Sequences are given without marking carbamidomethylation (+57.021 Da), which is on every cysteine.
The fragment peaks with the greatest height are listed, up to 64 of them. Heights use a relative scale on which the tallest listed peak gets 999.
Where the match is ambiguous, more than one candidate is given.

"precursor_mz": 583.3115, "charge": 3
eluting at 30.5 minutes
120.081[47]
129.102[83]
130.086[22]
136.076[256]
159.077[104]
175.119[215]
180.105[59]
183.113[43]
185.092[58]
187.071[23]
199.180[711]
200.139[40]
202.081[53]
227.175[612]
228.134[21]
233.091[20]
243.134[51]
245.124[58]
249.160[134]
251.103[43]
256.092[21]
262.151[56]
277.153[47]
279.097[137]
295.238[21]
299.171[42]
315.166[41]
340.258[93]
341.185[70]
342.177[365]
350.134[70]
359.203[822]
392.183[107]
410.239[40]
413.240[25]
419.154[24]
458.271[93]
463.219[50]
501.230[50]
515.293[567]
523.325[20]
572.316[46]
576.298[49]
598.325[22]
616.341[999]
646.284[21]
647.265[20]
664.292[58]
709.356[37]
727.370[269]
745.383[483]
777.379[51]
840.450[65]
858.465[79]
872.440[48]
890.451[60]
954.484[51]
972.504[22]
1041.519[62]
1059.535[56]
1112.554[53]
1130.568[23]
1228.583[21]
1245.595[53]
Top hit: LLIYDASNLETGVPSR - 0.99
Mass error: -1.5 ppm
Share of listed intensity explained: 89%
Bond coverage: 14 of 15
From protein: Immunoglobulin kappa variable 1-33 (IGKV1-33, P01594)
Position in protein: 68-83
Order taken from the database: none
Fragment ions:
120.081[47] <n/a>
129.102[83] <n/a>
130.086[22] <n/a>
136.076[256] <imm Y>
159.077[104] <internal AS>
175.119[215] <y1+>
180.105[59] <y3++>
183.113[43] <n/a>
185.092[58] <internal PS>
187.071[23] <internal DA>
199.180[711] <a2+>
200.139[40] <internal NL-CO>
202.081[53] <internal SN>
227.175[612] <b2+>
228.134[21] <internal NL>
233.091[20] <n/a>
243.134[51] <internal LE>
245.124[58] <y2-NH3+>
249.160[134] <internal IY-CO>
251.103[43] <internal YD-CO>
256.092[21] <n/a>
262.151[56] <y2+>
277.153[47] <internal IY>
279.097[137] <internal YD>
295.238[21] <n/a>
299.171[42] <n/a>
315.166[41] <internal SNL>
340.258[93] <b3+>
341.185[70] <n/a>
342.177[365] <y3-NH3+>
350.134[70] <internal YDA>
359.203[822] <y3+>
392.183[107] <internal IYD>
410.239[40] <n/a>
413.240[25] <n/a>
419.154[24] <n/a>
458.271[93] <y4+>
463.219[50] <internal IYDA>
501.230[50] <n/a>
515.293[567] <y5+>
523.325[20] <n/a>
572.316[46] <n/a>
576.298[49] <n/a>
598.325[22] <y6-H2O+>
616.341[999] <y6+>
646.284[21] <n/a>
647.265[20] <n/a>
664.292[58] <n/a>
709.356[37] <n/a>
727.370[269] <y7-H2O+>
745.383[483] <y7+>
777.379[51] <n/a>
840.450[65] <y8-H2O+>
858.465[79] <y8+>
872.440[48] <b8-H2O+>
890.451[60] <b8+>
954.484[51] <n/a>
972.504[22] <y9+>
1041.519[62] <y10-H2O+>
1059.535[56] <y10+>
1112.554[53] <n/a>
1130.568[23] <y11+>
1228.583[21] <y12-NH3+>
1245.595[53] <y12+>

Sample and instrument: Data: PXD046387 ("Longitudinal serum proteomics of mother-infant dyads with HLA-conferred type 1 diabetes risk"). Taxonomy: Homo sapiens. Conditions of this sample: material: serum; clinical group: HLA-conferred type 1 diabetes risk. The enzyme used for digestion was trypsin. The peptide ions were fragmented by HCD; the mass spectrometer was Q Exactive HF.